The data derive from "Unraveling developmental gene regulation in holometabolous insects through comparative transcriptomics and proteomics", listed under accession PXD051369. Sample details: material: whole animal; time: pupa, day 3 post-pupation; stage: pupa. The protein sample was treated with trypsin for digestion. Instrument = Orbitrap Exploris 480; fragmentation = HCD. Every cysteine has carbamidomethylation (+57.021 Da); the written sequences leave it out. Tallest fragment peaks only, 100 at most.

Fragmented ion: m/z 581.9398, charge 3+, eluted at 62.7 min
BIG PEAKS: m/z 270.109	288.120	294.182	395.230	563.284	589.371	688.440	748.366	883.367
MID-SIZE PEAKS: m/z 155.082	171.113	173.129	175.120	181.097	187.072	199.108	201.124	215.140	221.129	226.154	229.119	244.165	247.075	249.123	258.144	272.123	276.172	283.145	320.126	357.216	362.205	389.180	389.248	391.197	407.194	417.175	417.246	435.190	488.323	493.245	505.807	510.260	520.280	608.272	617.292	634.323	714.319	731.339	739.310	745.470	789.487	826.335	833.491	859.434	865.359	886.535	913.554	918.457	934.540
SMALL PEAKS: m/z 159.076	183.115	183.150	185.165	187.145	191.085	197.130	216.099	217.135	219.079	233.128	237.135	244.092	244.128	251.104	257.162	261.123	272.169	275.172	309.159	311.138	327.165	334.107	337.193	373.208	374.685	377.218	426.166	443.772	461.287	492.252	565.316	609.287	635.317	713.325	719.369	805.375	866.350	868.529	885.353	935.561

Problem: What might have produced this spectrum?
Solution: KLDYNNLGSMDMSQK 99%

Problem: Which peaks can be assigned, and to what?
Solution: y2-H2O 257.162; y2-NH3 258.144; y2 275.172; int(SMD) 334.107; b3 357.216; y3 362.205; b6++ 374.685; y4 493.245; b4 520.280; y5 608.272; b5-NH3 617.292; b5 634.323; b6-NH3 731.339; y6 739.310; b6 748.366; y7 826.335; y8-H2O 865.359; y8-NH3 866.350; y8 883.367; b8 918.457

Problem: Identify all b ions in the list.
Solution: b3, b4, b5, b6 and b8.

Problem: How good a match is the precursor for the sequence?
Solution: From the calculated m/z, 581.9395, an error of +0.5 ppm follows.

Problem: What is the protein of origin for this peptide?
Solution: Uncharacterized protein (A0A8R2AQY1), residues 18 to 32.

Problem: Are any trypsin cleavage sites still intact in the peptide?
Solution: The number of missed sites is 1: after K1.